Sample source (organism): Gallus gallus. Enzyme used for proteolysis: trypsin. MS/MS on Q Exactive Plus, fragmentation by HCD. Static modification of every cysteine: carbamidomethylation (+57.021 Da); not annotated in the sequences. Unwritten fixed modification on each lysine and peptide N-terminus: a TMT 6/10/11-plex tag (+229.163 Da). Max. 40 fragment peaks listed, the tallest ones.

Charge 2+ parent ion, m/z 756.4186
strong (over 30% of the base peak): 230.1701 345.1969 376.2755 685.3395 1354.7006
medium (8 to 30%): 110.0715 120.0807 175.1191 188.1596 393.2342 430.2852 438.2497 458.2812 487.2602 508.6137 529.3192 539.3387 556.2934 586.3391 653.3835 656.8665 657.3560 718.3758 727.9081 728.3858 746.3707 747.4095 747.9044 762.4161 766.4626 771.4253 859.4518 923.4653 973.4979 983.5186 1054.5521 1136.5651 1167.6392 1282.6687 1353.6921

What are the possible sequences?
DLAGCLNYK [99%]

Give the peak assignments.
tag ion 230.1701; b1 345.1969; y1 376.2755; a2 430.2852; b2 458.2812; b3 529.3192; y2 539.3387; b4 586.3391; y3 653.3835; a5 718.3758; b5 746.3707; prec-H2O^2 747.4095; prec-NH3^2 747.9044; y4 766.4626; b6 859.4518; b7 973.4979; y6 983.5186; y7 1054.5521; b8 1136.5651; y8 1167.6392